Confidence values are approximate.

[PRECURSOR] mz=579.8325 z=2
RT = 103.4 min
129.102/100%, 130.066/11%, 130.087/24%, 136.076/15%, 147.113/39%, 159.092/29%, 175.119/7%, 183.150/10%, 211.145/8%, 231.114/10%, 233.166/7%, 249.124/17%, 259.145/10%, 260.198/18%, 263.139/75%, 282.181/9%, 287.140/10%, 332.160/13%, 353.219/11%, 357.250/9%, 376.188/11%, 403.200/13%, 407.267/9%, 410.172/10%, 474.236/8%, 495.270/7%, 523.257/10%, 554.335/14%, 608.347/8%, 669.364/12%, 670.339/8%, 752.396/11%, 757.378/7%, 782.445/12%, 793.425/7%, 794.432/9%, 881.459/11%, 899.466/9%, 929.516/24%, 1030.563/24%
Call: KTFIDFFIK - 0.99
Formula: C59H87N11O13
Mass error: +1.7 ppm
Explained intensity: 51%
From protein: Alanine--tRNA ligase, cytoplasmic (P21894)
Residues: 12-20
Order taken from the database: none
What each peak is:
- 129.10: y1-H2O
- 130.09: y1-NH3
- 147.11: y1
- 260.20: y2
- 376.19: internal FID
- 407.27: y3
- 410.17: internal DFF
- 523.26: internal FIDF
- 554.34: y4
- 669.36: y5
- 752.40: b6
- 782.45: y6
- 881.46: b7-H2O
- 899.47: b7
- 929.52: y7
- 1030.56: y8

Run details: The sample material stems from Bombyx mori. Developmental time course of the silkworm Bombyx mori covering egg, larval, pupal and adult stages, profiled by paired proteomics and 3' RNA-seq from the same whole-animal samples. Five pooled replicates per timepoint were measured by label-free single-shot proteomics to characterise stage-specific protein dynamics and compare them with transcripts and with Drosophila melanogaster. Sample conditions: material: whole animal; time: pupa, day 3 post-pupation; stage: pupa. Protein digestion was performed with trypsin. Mass spectrometer Orbitrap Exploris 480, fragmentation HCD.